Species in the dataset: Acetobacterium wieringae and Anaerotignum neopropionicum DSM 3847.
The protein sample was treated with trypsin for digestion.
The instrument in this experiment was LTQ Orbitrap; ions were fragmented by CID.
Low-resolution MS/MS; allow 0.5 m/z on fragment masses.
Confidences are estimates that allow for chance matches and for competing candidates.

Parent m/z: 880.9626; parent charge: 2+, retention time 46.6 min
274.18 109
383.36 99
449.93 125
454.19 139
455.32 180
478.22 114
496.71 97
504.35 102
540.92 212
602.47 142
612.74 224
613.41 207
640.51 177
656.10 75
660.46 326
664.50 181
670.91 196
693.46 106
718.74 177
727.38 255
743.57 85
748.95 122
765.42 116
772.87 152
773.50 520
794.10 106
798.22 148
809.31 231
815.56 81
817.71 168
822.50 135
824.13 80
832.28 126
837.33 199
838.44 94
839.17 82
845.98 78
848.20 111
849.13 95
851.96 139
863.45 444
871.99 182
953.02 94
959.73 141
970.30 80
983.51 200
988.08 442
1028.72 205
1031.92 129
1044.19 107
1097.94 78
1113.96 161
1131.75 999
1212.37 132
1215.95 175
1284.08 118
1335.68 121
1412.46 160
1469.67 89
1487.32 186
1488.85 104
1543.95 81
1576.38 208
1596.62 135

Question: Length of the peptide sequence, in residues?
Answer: It has 16 residues.

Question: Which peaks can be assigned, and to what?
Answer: b2 (274.18), b5-17 (613.41), y6 (660.46), y7 (773.50), b7 (832.28), parent-18(2+) (871.99), b9-18 (970.30), y11 (1131.75), b14 (1543.95)

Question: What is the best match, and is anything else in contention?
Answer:
#1 IC[Carbamidomethyl]DQISDGVLDTLLAK	near certain, 99%

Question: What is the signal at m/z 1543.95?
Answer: Peak at m/z 1543.95, assigned b14: the first 14 residues (ICDQISDGVLDTLL), charge 1+.

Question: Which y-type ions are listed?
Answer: y6, y7 and y11.

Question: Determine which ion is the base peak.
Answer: m/z 1131.75 is y11: the last 11 residues (SDGVLDTLLAK), charge 1+.